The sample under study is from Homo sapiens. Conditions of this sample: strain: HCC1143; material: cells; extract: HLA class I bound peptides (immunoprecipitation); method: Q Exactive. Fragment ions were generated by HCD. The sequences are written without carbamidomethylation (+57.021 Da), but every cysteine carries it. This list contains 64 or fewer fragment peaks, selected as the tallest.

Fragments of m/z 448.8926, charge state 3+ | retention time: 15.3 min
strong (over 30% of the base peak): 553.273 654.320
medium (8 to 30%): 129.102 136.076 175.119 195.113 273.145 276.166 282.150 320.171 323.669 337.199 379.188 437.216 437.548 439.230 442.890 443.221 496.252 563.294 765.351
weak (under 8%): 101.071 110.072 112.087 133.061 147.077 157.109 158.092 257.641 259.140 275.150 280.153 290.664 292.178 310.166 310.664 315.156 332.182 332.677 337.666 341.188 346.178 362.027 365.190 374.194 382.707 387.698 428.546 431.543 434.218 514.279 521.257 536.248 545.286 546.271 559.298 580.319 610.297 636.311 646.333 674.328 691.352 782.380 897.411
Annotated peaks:
m/z 175.119: y1
m/z 276.166: y2
m/z 439.230: y3
m/z 496.252: y4
m/z 553.273: y5
m/z 654.320: y6
m/z 782.380: y7
m/z 897.411: y8
m/z 320.171: b2
m/z 563.294: b4
m/z 282.150: b4^2
m/z 691.352: b5
m/z 346.178: b5^2
m/z 157.109: y1-18
m/z 158.092: y1-17
m/z 259.140: y2-17
m/z 536.248: y5-17
m/z 636.311: y6-18
m/z 765.351: y7-17
m/z 545.286: b4-18
m/z 546.271: b4-17
m/z 273.145: b4-18^2
m/z 674.328: b5-17
m/z 337.666: b5-17^2
m/z 387.698: b6-18^2
m/z 292.178: a2
m/z 442.890: parent-18^3
m/z 443.221: parent-17^3
m/z 101.071: Q immonium
m/z 112.087: R-17 immonium
m/z 136.076: Y immonium
Top hit: RYKDQTGGYTR (firm, 99%)
Precursor error: -1.7 ppm
Intensity explained: 70%
Backbone bonds with an ion: 9 of 10
Measured neutral mass: 1343.656 Da
Residues whose order the peaks leave open: R1-Y2